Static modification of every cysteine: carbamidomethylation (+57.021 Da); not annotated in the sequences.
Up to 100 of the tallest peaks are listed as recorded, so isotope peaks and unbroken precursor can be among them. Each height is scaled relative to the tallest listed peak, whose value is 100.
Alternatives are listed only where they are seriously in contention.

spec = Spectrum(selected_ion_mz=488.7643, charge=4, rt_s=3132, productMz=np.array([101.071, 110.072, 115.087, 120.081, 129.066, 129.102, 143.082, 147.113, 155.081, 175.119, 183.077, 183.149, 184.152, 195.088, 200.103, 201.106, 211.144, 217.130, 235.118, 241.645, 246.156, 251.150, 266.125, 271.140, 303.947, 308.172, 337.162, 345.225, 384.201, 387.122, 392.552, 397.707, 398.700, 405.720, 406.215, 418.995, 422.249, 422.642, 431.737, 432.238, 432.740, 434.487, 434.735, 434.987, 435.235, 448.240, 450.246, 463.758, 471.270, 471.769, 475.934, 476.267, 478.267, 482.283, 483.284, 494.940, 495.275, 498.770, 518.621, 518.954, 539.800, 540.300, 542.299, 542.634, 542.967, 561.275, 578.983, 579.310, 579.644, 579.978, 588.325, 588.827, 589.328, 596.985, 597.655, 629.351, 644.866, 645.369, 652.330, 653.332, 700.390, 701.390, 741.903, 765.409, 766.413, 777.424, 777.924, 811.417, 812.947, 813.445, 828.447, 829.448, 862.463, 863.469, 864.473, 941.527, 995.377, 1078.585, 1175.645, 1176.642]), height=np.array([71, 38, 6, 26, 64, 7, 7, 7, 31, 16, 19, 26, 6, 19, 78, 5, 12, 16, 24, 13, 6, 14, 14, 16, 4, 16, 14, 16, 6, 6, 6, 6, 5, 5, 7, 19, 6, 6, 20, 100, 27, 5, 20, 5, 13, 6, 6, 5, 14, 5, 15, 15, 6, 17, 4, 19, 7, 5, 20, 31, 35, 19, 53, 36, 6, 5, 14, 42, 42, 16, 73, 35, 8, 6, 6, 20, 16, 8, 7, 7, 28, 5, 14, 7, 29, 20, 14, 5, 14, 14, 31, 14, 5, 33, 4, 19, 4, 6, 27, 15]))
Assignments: 175.119 y1 | 246.156 y2 | 345.225 y3 | 482.283 y4 | 241.645 y4++ | 629.351 y5 | 700.390 y6 | 828.447 y7 | 941.527 y8 | 471.270 y8++ | 1078.585 y9 | 539.800 y9++ | 1175.645 y10 | 588.325 y10++ | 392.552 y10+++ | 644.866 y11++ | 475.934 y12+++ | 741.903 y13++ | 494.940 y13+++ | 777.424 y14++ | 518.621 y14+++ | 812.947 y15++ | 542.299 y15+++ | 129.066 b2 | 200.103 b3 | 811.417 y7-NH3 | 406.215 y7-NH3++ | 101.071 a2 | 115.087 internal-AA-CO | 143.082 internal-AA | 183.149 internal-LP-CO | 195.088 internal-GH | 211.144 internal-LP | 235.118 internal-PH | 251.150 internal-HL | 266.125 internal-AGH | 271.140 internal-AAQ | 308.172 internal-GHL | 337.162 internal-AAGH | 384.201 internal-FHV | 450.246 internal-HLQA | 110.072 immonium H | 120.081 immonium F | 184.152 internal-LP-CO isotope | 201.106 b3 isotope | 471.769 y8++ isotope | 476.267 y12+++ isotope | 483.284 y4 isotope | 495.275 y13+++ isotope | 518.954 y14+++ isotope | 540.300 y9++ isotope | 542.634 y15+++ isotope | 542.967 y15+++ 2nd isotope | 588.827 y10++ isotope | 589.328 y10++ 2nd isotope | 645.369 y11++ isotope | 701.390 y6 isotope | 777.924 y14++ isotope | 813.445 y15++ isotope | 829.448 y7 isotope | 1176.642 y10 isotope
Likeliest peptide: GAAQAAGHLPHLQAFHVAR
Confidence in the match: 0.99
Runners-up: none found
Mods: none; Calculated mass: 1951.0289 Da; Matched intensity: 68%; Backbone bonds with an ion: 17 of 18; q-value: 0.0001; Species: Mus musculus; Observed mass: 1951.028 Da

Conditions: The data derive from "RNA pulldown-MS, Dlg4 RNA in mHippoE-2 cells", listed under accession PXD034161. Sample source (organism): Mus musculus. Protease used: trypsin. Which instrument? Q Exactive HF.